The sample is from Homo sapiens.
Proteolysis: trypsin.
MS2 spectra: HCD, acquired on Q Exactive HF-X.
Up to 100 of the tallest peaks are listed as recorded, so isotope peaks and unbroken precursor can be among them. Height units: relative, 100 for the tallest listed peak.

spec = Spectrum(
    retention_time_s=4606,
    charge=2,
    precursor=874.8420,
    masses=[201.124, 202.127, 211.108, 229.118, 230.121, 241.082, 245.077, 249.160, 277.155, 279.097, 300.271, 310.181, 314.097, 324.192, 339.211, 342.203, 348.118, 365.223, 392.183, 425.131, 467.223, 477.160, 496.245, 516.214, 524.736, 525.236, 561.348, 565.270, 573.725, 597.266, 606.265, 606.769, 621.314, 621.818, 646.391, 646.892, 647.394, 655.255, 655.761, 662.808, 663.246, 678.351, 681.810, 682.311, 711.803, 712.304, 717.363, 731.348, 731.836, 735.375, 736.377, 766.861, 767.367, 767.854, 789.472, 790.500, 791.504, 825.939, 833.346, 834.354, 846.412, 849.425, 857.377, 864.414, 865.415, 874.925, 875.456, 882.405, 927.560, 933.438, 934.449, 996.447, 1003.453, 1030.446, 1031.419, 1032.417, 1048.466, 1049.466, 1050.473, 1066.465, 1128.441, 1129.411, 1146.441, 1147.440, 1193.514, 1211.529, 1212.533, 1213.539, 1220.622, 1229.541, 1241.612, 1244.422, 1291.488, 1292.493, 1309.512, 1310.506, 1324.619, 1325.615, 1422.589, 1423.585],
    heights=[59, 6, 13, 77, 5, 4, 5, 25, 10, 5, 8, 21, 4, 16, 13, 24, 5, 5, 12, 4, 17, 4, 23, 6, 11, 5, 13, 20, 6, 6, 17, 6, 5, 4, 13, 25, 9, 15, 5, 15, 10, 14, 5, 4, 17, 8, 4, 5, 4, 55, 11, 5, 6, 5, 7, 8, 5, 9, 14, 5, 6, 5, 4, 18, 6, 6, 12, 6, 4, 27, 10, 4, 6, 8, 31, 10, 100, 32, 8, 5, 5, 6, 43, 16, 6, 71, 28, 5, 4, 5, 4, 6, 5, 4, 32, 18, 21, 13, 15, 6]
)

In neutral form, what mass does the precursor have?
The m/z less the proton mass (1.00728), all multiplied by 2, is 1747.669 Da.

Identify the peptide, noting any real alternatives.
EVLYDS[+79.9663]EGLS[+79.9663]GEER[+6.0201]
Posterior probability: 0.99

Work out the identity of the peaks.
310.181 y2, 496.245 y4, 663.246 y5, 833.346 y7, 1244.422 y10, 229.118 b2, 342.203 b3, 565.270 y5-H3PO4, 678.351 y6-H3PO4, 735.375 y7-H3PO4, 864.414 y8-H3PO4, 1031.419 y9-H3PO4, 516.214 y9-H3PO4²⁺, 1146.441 y10-H3PO4, 573.725 y10-H3PO4²⁺, 1309.512 y11-H3PO4, 655.255 y11-H3PO4²⁺, 1422.589 y12-H3PO4, 711.803 y12-H3PO4²⁺, 211.108 b2-H2O, 324.192 b3-H2O, 201.124 a2, 249.160 int(LY-CO), 277.155 int(LY), 279.097 int(YD), 392.183 int(LYD), 202.127 a2 iso1, 230.121 b2 iso1, 655.761 y11-H3PO4²⁺ iso1, 712.304 y12-H3PO4²⁺ iso1, 736.377 y7-H3PO4 iso1, 834.354 y7 iso1, 865.415 y8-H3PO4 iso1, 1032.417 y9-H3PO4 iso1, 1147.440 y10-H3PO4 iso1, 1310.506 y11-H3PO4 iso1, 1423.585 y12-H3PO4 iso1

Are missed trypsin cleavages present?
No, none.

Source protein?
Splicing factor, arginine/serine-rich 19 (SCAF1, Q9H7N4), residues 729 to 742.